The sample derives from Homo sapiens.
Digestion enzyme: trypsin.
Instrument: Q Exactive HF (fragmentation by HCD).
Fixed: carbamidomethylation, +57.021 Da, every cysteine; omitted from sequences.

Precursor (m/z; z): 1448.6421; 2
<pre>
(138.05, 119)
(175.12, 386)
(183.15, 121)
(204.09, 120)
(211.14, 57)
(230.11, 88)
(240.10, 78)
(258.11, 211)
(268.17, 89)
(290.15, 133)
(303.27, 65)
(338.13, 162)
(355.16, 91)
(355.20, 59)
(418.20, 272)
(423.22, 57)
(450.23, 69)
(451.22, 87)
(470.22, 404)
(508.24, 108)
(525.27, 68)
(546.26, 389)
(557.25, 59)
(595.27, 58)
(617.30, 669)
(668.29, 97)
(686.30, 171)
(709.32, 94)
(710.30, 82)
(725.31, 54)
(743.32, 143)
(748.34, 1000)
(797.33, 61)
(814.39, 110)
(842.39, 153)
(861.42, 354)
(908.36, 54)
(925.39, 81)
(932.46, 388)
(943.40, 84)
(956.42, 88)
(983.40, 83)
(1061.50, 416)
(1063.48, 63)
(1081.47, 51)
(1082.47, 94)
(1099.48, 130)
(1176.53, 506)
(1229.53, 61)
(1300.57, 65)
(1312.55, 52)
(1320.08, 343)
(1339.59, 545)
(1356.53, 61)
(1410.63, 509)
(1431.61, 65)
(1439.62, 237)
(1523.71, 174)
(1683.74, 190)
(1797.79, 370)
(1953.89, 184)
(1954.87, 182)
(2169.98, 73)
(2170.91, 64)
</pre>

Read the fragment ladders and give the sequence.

The neutral mass of the precursor (m/z 1448.6421, 2+) is 2895.270 Da.

Starting from water plus a proton (19.018), the y series reads from the C-terminus:
y1 175.12: +156.10 = R
y2 290.15: +115.03 = D
y3 418.20: +128.05 = Q
y4 546.26: +128.06 = Q
y5 617.30: +71.04 = A
y6 748.34: +131.04 = M
y7 861.42: +113.08 = L/I
y8 932.46: +71.04 = A
y9 1061.50: +129.04 = E
y10 1176.53: +115.03 = D
y11 1339.59: +163.06 = Y
y12 1410.63: +71.04 = A
y13 1523.71: +113.08 = L/I
y14 1683.74: +160.03 = C(+57.02)
y15 1797.79: +114.05 = N
y ion 1953.89: +156.10 = a gap that may be R, or G + V (this step gives no order)
Subtracting the last y ion from MH+: 942.39 = an unassigned stretch

Series: b; read from: N-terminus; start: a proton (1.007):
b2 258.11: +257.10 = a gap that may be A + W, or C(+57.02) + P, or E + Q (this step gives no order)
b3 355.16: +97.05 = P
b5 525.27: +170.11 = a gap that may be A + V, or G + L/I (this step gives no order)
b ion 943.40: +418.13 = an unassigned stretch
b ion 1099.48: +156.08 = a gap that may be G + V (this step gives no order)

Result: {257.10}P{170.11}{418.13}{156.08}NCLAYDEALMAQQDR, incomplete where a mass is shown. Leu and Ile weigh the same, so both are written L.

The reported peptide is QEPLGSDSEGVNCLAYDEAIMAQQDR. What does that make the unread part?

QE weighs 257.101, for the gap of 257.10.
LG weighs 170.106, for the gap of 170.11.
SDSE weighs 418.134, for the gap of 418.13.
GV weighs 156.090, for the gap of 156.08.
Total: 2895.265 Da calculated, 2895.270 Da from the precursor.

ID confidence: very strong, 99%
Peak annotations: y1 at 175.12 | y2 at 290.15 | y3 at 418.20 | y4 at 546.26 | y5 at 617.30 | y6 at 748.34 | y7 at 861.42 | y8 at 932.46 | y9 at 1061.50 | y10 at 1176.53 | y11 at 1339.59 | y12 at 1410.63 | y13 at 1523.71 | y14 at 1683.74 | y15 at 1797.79 | y17 at 1953.89 | y24++ at 1320.08 | b2 at 258.11 | b3 at 355.16 | b5 at 525.27 | b9 at 943.40 | b11 at 1099.48 | b2-H2O at 240.10 | b3-NH3 at 338.13 | b4-H2O at 450.23 | b4-NH3 at 451.22 | b5-NH3 at 508.24 | b6-NH3 at 595.27 | b7-NH3 at 710.30 | b8-NH3 at 797.33 | b9-H2O at 925.39 | b10-NH3 at 983.40 | b11-NH3 at 1082.47 | b13-NH3 at 1356.53 | a2 at 230.11 | prec-H2O++ at 1439.62 | internal PL-CO at 183.15 | internal PL at 211.14 | internal PLG at 268.17 | internal PLGS at 355.20 | internal PLGSD at 470.22